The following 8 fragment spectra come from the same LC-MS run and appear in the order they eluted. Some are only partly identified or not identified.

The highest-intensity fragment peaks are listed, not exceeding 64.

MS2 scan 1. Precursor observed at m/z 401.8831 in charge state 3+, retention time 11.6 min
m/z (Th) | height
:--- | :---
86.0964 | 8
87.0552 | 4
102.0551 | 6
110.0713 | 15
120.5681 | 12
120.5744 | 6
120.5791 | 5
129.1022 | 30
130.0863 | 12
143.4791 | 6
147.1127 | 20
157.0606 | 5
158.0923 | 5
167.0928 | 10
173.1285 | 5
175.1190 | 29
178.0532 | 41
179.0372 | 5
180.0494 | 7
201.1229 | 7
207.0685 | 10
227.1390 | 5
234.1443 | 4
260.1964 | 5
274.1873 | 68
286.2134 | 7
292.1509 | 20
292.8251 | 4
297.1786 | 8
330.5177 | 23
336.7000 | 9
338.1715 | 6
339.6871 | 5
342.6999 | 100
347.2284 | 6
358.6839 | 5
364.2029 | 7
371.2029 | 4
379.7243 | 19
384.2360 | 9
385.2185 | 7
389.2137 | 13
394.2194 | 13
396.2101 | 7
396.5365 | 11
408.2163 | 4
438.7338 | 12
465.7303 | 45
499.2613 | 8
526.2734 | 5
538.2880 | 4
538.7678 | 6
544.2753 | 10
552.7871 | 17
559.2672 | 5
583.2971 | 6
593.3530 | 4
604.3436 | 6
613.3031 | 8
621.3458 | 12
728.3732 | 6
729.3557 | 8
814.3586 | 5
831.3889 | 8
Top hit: VDRLHH(+57.02)DVR
Est. probability: 70%
Peak labels:
274.1873 y2
465.7303 b7(2+)
175.1190 y1
330.5177 y7(3+)
292.1509 y4(2+)
552.7871 y8(2+)
110.0713 immonium H
389.2137 y3
621.3458 b5
544.2753 y8-NH3(2+)
86.0964 immonium L/I
396.2101 prec-NH3(3+)
385.2185 int. DRL
583.2971 y4
158.0923 y1-NH3
408.2163 b6(2+)
371.2029 b3
593.3530 a5

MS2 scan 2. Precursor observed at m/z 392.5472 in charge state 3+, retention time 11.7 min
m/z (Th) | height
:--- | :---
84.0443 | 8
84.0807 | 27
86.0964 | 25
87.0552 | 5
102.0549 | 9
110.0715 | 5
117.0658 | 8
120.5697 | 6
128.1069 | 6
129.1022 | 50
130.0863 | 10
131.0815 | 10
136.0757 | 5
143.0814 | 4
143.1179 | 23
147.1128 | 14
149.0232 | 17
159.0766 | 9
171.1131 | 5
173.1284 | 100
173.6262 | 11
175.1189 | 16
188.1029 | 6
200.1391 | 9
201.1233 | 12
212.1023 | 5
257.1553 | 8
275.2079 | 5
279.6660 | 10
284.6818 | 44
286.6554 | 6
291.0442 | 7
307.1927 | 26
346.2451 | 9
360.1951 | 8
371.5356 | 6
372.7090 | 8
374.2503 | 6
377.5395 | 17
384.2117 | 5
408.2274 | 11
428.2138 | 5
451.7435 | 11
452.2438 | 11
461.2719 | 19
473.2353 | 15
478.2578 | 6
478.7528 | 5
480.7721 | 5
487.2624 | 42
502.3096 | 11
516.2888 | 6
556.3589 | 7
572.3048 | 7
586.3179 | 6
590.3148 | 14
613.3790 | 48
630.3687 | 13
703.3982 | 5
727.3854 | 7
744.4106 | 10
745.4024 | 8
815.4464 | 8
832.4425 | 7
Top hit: (+57.02)-SAKEIEDAKK
Est. probability: 70%
Could also be: SAK(+57.02)EIEDAKK (15%)
Localization is not certain.
Peak labels, assuming the first:
129.1022 y1-H2O
84.0807 immonium K-NH3
86.0964 immonium L/I
461.2719 y4
473.2353 b4
147.1128 y1
590.3148 y5
173.6262 y3(2+)
130.0863 y1-NH3
102.0549 immonium E
346.2451 y3
84.0443 immonium E-H2O
117.0658 a1
572.3048 y5-H2O
832.4425 y7
188.1029 a2
516.2888 y9(2+)
586.3179 b5
286.6554 y5-H2O(2+)
275.2079 y2
480.7721 y8(2+)
703.3982 y6

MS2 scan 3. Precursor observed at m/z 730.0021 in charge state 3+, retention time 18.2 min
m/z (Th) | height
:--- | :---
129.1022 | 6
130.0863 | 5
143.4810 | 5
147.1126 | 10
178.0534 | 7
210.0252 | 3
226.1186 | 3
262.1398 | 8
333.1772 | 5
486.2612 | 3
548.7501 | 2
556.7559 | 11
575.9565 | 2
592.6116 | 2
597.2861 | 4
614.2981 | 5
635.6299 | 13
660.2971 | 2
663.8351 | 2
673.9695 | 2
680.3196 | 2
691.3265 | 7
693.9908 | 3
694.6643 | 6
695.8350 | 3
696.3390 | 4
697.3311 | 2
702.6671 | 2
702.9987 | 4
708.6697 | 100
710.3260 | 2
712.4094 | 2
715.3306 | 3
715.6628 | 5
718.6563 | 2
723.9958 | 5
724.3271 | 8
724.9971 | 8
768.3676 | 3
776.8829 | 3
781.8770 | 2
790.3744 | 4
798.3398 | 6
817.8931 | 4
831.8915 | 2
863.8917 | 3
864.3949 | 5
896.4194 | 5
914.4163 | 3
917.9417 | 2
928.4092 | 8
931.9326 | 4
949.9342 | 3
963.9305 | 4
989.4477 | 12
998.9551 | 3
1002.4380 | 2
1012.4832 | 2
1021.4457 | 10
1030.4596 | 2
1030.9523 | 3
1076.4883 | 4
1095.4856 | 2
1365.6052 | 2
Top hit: (+26.02)-AADDRNETGRPATPTM(+15.99)EADK
Est. probability: 25%
Peak labels:
708.6697 prec-CH4SO(3+)
635.6299 y17(3+)
556.7559 b10(2+)
147.1126 y1
1021.4457 b19(2+)
724.3271 prec-NH3(3+)
262.1398 y2
928.4092 b17(2+)
691.3265 b13(2+)
129.1022 y1-H2O
798.3398 b7
130.0863 y1-NH3
723.9958 prec-H2O(3+)
864.3949 b16(2+) isotope
333.1772 y3
1076.4883 y10
963.9305 b18(2+)
696.3390 y13(2+) isotope
790.3744 b15(2+)
695.8350 y13(2+)
863.8917 b16(2+)
1095.4856 b10-NH3
663.8351 y13-CH4SO(2+)
673.9695 y18(3+)

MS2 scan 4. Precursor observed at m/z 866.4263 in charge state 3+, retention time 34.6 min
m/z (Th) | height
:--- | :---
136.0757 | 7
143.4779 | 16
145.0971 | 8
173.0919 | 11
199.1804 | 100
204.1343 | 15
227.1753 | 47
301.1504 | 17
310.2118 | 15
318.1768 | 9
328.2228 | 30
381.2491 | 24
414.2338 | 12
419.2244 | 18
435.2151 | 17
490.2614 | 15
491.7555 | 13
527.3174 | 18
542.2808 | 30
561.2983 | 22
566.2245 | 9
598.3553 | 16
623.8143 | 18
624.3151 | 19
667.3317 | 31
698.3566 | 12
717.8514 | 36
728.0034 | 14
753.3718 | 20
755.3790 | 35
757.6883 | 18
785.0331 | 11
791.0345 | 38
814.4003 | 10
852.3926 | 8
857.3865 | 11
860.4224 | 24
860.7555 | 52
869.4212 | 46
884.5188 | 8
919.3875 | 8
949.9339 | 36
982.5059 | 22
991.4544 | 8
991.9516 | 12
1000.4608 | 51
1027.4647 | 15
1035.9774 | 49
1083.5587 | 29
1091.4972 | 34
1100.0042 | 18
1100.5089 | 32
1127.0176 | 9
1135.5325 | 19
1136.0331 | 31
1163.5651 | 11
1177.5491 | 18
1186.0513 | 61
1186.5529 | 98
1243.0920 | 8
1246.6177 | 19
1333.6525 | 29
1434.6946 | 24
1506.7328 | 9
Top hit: IITAQATGKGC(+47.98)ATSYTLNGHAATNGK
Est. probability: 85%
Peak labels:
199.1804 a2
1186.5529 y24(2+) isotope
1186.0513 y24(2+)
860.7555 prec-NH3(3+)
1000.4608 y20(2+)
1035.9774 y21(2+)
227.1753 b2
869.4212 y9
791.0345 y24(3+)
717.8514 y14(2+)
949.9339 y19(2+)
755.3790 y8
1091.4972 y22-NH3(2+)
1100.5089 y22(2+) isotope
1136.0331 y23(2+) isotope
667.3317 y13(2+)
542.2808 y11(2+)
328.2228 b3
1083.5587 y11
1333.6525 y13
860.4224 prec-H2O(3+)
1434.6946 y14
381.2491 b4-H2O
982.5059 y10
561.2983 y6
753.3718 y15(2+)
1135.5325 y23(2+)
1246.6177 y12
624.3151 y12(2+) isotope
623.8143 y12(2+)
527.3174 b5
419.2244 y4
1100.0042 y22(2+)
435.2151 y9(2+)
301.1504 y3-NH3
598.3553 b6
490.2614 y5
310.2118 b3-H2O
204.1343 y2
1027.4647 y21-NH3(2+)
491.7555 y10(2+)
414.2338 int. ITAQ
991.9516 y20-NH3(2+)
698.3566 y7
1163.5651 b12
173.0919 int. TA
318.1768 y3
1127.0176 y23-NH3(2+)
991.4544 y20-H2O(2+)
884.5188 b9
145.0971 int. TA-CO
852.3926 y9-NH3
136.0757 immonium Y

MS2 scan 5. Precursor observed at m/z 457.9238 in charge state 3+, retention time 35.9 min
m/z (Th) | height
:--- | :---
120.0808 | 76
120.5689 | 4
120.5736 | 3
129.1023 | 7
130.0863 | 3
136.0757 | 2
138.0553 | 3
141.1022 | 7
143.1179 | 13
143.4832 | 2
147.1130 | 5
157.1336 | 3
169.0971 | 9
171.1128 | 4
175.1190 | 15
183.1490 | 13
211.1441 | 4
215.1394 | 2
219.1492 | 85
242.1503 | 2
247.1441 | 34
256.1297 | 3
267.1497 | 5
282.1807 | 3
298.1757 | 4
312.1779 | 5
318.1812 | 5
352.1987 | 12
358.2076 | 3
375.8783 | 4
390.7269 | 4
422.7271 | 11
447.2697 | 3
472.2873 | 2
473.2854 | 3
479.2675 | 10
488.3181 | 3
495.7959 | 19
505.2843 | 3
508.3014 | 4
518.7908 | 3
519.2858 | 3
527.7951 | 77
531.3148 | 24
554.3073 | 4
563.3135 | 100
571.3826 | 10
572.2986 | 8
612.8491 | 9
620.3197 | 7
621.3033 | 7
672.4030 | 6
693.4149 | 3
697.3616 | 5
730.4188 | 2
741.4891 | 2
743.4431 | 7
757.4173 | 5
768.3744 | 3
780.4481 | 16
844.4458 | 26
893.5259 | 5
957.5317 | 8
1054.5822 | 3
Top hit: FVAPISK(+57.02)LM(+15.99)HR
Est. probability: 75%
Peak labels:
563.3135 y9(2+)
219.1492 a2
527.7951 y8(2+)
120.0808 immonium F
247.1441 b2
844.4458 y6
531.3148 y9-CH4SO(2+)
495.7959 y8-CH4SO(2+)
780.4481 y6-CH4SO
175.1190 y1
143.1179 int. VA-CO
183.1490 int. PI-CO
352.1987 y8(3+)
422.7271 y6(2+)
479.2675 y7(2+)
612.8491 y10(2+)
169.0971 int. AP
957.5317 y7
572.2986 y4
141.1022 int. AP-CO
318.1812 b3
893.5259 y7-CH4SO
312.1779 y2
757.4173 y5
554.3073 y9-H2O(2+)
508.3014 y4-CH4SO
211.1441 int. PI
171.1128 int. VA
375.8783 y9(3+)
298.1757 int. PIS
390.7269 y6-CH4SO(2+)
519.2858 y8-NH3(2+)
447.2697 y7-CH4SO(2+)
518.7908 y8-H2O(2+)
693.4149 y5-CH4SO
1054.5822 y8
282.1807 int. API

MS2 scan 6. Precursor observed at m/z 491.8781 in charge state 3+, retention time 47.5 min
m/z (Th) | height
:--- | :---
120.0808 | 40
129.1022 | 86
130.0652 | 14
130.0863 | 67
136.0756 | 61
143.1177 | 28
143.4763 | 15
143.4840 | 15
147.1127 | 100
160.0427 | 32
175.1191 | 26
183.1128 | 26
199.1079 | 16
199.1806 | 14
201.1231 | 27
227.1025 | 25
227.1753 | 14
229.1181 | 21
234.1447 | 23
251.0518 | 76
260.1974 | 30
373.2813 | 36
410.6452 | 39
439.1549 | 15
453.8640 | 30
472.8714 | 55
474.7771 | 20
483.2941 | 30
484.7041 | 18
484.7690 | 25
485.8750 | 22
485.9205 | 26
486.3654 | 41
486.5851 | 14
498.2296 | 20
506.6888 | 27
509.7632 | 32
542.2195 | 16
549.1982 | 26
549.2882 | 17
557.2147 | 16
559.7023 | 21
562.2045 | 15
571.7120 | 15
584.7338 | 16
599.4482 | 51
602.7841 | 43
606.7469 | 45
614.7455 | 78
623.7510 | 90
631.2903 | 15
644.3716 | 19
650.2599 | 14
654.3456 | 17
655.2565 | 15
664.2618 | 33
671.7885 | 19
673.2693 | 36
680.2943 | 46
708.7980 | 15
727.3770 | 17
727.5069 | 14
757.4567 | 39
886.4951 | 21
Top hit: GGLYDFEGYTVSK plus a calcium ion in place of two protons (+37.947 Da), site not determined
Est. probability: 90%
Peak labels:
147.1127 y1
623.7510 y10(2+)
129.1022 y1-H2O
614.7455 y10-H2O(2+)
130.0863 y1-NH3
136.0756 immonium Y
472.8714 y12(3+)
680.2943 y11(2+)
120.0808 immonium F
453.8640 y11(3+)
234.1447 y2
485.8750 prec-H2O(3+)
484.7041 y8(2+)
654.3456 y6
542.2195 y9(2+)
708.7980 y12(2+)

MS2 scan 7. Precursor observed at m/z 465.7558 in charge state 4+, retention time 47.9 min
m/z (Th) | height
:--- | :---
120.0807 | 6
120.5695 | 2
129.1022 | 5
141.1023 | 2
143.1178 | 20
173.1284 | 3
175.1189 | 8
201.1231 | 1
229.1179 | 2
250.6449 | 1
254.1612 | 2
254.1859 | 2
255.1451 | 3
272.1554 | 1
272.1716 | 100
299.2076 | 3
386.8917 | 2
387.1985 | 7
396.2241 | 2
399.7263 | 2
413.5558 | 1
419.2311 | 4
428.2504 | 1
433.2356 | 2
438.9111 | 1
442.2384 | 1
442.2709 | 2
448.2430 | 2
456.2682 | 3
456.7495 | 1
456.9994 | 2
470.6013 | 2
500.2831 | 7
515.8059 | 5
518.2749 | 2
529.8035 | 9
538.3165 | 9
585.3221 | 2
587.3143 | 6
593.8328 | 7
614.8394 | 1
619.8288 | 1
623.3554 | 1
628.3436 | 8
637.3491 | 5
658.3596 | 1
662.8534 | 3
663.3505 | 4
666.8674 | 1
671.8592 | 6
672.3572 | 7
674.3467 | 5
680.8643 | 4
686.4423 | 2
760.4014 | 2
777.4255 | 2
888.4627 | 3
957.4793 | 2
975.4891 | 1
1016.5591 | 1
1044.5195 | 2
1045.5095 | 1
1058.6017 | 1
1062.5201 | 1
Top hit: (+57.02)-LKEVDRIFQSSIDPR
Est. probability: 45%
Could also be: LK(+57.02)EVDRIFQSSIDPR (30%)
Localization is not certain.
Peak labels, assuming the first:
272.1716 y2
143.1178 a1
529.8035 b8(2+)
175.1189 y1
628.3436 b10-H2O(2+)
500.2831 y4
387.1985 y3
593.8328 b9(2+)
672.3572 b11-NH3(2+)
120.0807 immonium F
671.8592 b11-H2O(2+)
587.3143 y5
637.3491 b10(2+)
674.3467 y6
680.8643 b11(2+)
299.2076 b2
255.1451 y2-NH3
456.2682 b7(2+)
173.1284 int. SI-CO
399.7263 b6(2+)
396.2241 b9(3+)
254.1612 y2-H2O
229.1179 int. EV
585.3221 b9-NH3(2+)
141.1023 b2-H2O(2+)
428.2504 b3
1058.6017 b8
250.6449 y4(2+)
201.1231 int. SI

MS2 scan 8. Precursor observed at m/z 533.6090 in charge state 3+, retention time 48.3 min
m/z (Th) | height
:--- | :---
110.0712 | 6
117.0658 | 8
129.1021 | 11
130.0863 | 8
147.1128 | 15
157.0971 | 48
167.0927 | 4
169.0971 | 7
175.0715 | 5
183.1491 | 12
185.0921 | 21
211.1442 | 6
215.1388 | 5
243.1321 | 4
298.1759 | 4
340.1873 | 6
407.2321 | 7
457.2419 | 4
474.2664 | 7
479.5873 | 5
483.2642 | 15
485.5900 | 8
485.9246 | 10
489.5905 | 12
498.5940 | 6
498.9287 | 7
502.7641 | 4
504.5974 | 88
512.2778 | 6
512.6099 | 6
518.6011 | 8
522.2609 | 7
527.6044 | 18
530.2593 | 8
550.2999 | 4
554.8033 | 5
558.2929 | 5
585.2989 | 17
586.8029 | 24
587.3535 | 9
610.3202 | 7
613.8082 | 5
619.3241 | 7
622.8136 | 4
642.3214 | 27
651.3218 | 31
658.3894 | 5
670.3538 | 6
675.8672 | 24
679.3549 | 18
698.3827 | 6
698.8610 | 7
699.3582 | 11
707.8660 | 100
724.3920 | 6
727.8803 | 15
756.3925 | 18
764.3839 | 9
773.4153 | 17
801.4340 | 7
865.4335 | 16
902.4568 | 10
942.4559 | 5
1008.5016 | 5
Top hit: SPLEIH(+57.02)TIEDM(+15.99)IK
Est. probability: 70%
Peak labels:
707.8660 y11(2+)
504.5974 y12(3+)
157.0971 a2
651.3218 y10(2+)
642.3214 y10-H2O(2+)
675.8672 y11-CH4SO(2+)
586.8029 y9(2+)
185.0921 b2
756.3925 y12(2+)
527.6044 prec-H2O(3+)
865.4335 y7
147.1128 y1
183.1491 int. PL-CO
129.1021 y1-H2O
699.3582 y11-NH3(2+)
764.3839 y6
130.0863 y1-NH3
530.2593 y8(2+)
801.4340 y7-CH4SO
407.2321 y3
698.8610 y11-H2O(2+)
619.3241 y10-CH4SO(2+)
522.2609 y4
340.1873 int. PLE
110.0712 immonium H
512.6099 prec-CH4SO(3+) isotope
724.3920 y12-CH4SO(2+)
211.1442 int. PL
512.2778 prec-CH4SO(3+)
215.1388 int. TI
554.8033 y9-CH4SO(2+)
298.1759 b3
243.1321 int. LE
550.2999 int. LEIH(+57.02)

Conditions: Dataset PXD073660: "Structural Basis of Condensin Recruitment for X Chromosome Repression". The sample was sourced from Caenorhabditis elegans. Sample details: treatment: BS3 cross-linking; dose: 0.5 mM BS3; extract: in-gel trypsin digest of cross-linked bands. enzyme=trypsin. For these measurements the instrument was Orbitrap Ascend.